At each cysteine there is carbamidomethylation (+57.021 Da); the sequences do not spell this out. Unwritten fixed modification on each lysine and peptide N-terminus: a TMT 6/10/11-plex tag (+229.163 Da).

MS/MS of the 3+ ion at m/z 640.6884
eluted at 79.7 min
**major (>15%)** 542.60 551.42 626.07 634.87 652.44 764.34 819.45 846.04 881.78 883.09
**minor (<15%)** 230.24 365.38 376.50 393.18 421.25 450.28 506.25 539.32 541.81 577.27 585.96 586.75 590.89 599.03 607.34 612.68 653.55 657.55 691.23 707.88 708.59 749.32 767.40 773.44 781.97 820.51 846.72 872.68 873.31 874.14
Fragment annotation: nothing assigned
Possible identities: unidentified
Neutral mass: 1919.043 Da

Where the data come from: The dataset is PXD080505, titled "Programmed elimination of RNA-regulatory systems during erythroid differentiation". Organisms in this study: Homo sapiens and Mus musculus. Recorded for this sample: material: sorted blood reticulocytes; method: TMT multiplexed, SPS-MS3 with FAIMS; fraction: BPRP fraction 11. For digestion, trypsin was used. MS2 fragmentation method: CID. Fragment m/z values are accurate only to about 0.5.